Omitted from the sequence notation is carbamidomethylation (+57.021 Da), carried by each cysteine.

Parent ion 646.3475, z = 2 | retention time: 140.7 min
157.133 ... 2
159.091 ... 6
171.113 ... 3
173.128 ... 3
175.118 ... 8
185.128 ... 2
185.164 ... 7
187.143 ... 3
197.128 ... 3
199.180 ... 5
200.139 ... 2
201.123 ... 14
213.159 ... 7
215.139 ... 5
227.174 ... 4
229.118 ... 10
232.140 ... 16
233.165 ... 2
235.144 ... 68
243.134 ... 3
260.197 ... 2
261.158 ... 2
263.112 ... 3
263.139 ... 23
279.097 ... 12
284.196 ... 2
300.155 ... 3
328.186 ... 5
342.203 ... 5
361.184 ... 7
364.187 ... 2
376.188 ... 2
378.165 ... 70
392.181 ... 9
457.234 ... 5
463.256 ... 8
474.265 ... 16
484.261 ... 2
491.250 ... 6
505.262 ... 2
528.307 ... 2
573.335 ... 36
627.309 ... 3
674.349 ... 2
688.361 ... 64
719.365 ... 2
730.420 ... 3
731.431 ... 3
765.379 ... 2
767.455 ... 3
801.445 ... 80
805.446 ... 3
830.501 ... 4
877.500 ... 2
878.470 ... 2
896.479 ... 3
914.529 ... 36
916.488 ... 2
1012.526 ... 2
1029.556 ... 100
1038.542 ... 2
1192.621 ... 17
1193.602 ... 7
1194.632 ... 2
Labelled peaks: 1029.56 y9 | 801.45 y7 | 378.17 b3 | 235.14 a2 | 688.36 y6 | 914.53 y8 | 573.34 y5 | 263.14 b2 | 1192.62 y10 | 232.14 y2 | 474.27 y4 | 201.12 int. DI-CO | 279.10 int. YD | 229.12 int. DI | 392.18 int. YDI | 175.12 y1 | 463.26 a4 | 361.18 y3 | 213.16 int. VL | 185.16 int. VL-CO | 491.25 b4 | 342.20 int. DIL | 199.18 int. IL-CO | 328.19 int. LDV | 215.14 int. LE-CO | 227.17 int. IL | 300.16 int. LEG | 243.13 int. LE | 505.26 int. YDIL | 1012.53 y9-NH3 | 719.37 b6
Proposed peptide: VYDILDVLEGR
Confidence: 0.99
Modifications: none
Elemental formula: C58H94N14O19
Monoisotopic mass: 1290.6820 Da
Share of listed intensity explained: 88%
Cleavages seen: 10 of 10
Protein match: Septum site-determining protein MinD (minD2, O67033)
Protein's organism: Aquifex aeolicus
Observed mass: 1290.680 Da
Peptide ends: one end was not made by the enzyme

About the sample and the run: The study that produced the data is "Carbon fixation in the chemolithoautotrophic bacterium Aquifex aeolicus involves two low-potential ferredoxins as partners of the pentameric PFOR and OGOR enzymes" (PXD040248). The analysed material came from Aquifex aeolicus. enzyme=trypsin. Acquired on Q Exactive with HCD.